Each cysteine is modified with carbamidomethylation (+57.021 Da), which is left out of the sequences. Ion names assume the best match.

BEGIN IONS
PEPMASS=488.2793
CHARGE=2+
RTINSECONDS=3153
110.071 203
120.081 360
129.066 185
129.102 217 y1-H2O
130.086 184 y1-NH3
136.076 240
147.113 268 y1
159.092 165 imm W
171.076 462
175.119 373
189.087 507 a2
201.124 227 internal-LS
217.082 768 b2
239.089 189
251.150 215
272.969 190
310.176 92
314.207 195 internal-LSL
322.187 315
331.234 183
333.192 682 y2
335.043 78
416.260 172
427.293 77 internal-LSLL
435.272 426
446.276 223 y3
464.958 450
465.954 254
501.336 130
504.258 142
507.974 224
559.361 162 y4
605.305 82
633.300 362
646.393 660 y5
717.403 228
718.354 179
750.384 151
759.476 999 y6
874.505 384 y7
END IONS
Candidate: TDLSLLWK
Estimated probability: 99%
Runners-up: n/a
Mods: none; Calculated monoisotopic mass: 974.5437 Da; Precursor mass error: +0.4 ppm; Share of listed intensity explained: 49%; Protein: Trafficking protein particle complex subunit 8 (TRAPPC8, Q9Y2L5); Residues: 772-779; Protein's organism: Homo sapiens; Neutral mass: 974.544 Da; Stretches of unproven order: none

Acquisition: The sample was sourced from Homo sapiens. The experiment used HCD for fragmentation.